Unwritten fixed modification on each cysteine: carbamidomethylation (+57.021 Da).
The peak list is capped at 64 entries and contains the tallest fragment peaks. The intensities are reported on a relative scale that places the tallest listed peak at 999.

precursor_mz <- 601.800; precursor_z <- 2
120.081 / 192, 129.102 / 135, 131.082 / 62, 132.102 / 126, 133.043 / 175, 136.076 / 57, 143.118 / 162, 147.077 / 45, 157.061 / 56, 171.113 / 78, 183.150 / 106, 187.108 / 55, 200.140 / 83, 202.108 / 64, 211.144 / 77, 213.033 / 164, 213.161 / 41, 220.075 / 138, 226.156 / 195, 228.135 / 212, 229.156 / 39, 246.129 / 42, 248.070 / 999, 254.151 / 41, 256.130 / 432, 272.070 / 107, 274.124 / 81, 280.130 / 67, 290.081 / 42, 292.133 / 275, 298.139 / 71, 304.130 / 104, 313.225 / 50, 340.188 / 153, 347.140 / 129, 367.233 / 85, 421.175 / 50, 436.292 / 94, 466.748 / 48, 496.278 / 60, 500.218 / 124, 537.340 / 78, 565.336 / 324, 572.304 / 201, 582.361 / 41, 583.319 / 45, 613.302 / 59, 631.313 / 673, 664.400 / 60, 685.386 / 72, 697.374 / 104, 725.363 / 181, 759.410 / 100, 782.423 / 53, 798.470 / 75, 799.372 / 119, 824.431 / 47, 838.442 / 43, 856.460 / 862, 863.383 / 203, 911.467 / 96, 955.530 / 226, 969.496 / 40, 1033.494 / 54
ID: SCVPKPIECL
Match confidence: 99%
Chemical formula: C51H87N13O16S2
Calculated mass: 1201.5835 Da
Protein's organism: Danio rerio
Specificity: one end was not made by the enzyme
Peaks accounted for: 132.102 (y1); 133.043 (imm. C(cam)); 183.150 (int(PI-28)); 211.144 (int(PI)); 220.075 (a2); 226.156 (int(PK)); 248.070 (b2); 272.070 (int(EC-18)); 274.124 (y2-18); 290.081 (int(EC)); 292.133 (y2); 340.188 (int(PIE)); 347.140 (b3); 421.175 (y3); 436.292 (int(PKPI)); 500.218 (int(PIEC)); 565.336 (int(PKPIE)); 613.302 (y5-18); 631.313 (y5); 725.363 (int(PKPIEC)); 759.410 (y6); 782.423 (b7); 856.460 (y7); 911.467 (b8); 955.530 (y8)

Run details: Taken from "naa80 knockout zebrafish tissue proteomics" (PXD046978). Species of origin: Danio rerio. Zebrafish carrying CRISPR knockout alleles of naa80, the actin N-terminal acetyltransferase, were used to test whether Naa80 acetylates actins in vivo. Skeletal muscle, heart and gut from wild-type, heterozygous and homozygous (two allele) adult fish were analysed by shotgun proteomics to read actin N-terminal acetylation status. Experimental condition: material: gut; genotype: wild type. Proteins were proteolysed with trypsin. The spectra come from Orbitrap Exploris 480, and fragmentation was by HCD.